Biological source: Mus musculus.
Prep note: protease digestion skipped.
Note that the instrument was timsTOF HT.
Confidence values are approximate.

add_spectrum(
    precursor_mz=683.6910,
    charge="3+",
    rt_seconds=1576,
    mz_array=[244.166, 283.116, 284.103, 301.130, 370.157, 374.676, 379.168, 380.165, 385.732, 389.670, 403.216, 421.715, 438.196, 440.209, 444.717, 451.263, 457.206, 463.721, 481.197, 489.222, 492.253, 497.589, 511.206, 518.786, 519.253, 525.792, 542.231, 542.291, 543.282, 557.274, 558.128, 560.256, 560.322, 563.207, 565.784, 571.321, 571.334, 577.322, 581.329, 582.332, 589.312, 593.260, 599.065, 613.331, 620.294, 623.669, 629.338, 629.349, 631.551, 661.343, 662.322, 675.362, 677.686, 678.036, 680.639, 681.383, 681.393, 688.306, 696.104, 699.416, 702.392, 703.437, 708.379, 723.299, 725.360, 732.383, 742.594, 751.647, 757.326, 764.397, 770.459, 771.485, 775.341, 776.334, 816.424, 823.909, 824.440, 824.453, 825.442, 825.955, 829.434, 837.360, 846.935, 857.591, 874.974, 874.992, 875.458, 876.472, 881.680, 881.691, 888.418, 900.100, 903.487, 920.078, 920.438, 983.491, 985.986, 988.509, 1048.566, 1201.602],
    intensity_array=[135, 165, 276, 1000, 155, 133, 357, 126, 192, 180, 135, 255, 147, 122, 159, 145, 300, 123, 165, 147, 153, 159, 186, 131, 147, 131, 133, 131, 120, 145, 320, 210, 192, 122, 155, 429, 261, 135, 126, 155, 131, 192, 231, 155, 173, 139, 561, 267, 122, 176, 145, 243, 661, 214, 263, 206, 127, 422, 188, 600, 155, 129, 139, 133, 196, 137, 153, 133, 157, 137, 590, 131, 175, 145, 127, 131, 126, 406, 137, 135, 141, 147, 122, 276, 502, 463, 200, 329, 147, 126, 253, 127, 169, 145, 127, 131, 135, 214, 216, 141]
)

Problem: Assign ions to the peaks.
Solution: 301.130 = b2, 677.686 = precursor-H2O 3+, 699.416 = y6, 770.459 = y7, 629.338 = y17 3+, 874.974 = y16 2+, 571.321 = y5, 688.306 = b6, 824.453 = y15 2+, 379.168 = b7-H2O 2+, 629.349 = y11-NH3 2+, 888.418 = b8, 1048.566 = y9, 560.256 = b5, 681.383 = y12 2+, 385.732 = y7 2+, 775.341 = b7, 283.116 = b2-H2O, 444.717 = b8 2+, 757.326 = b7-H2O, 565.784 = b10-H2O 2+, 492.253 = b9-H2O 2+, 244.166 = y2, 542.231 = b5-H2O, 983.491 = b9-H2O, 581.329 = y10 2+

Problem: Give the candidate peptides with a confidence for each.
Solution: YHTSAQSILFMAKVNNPK
Reliability: high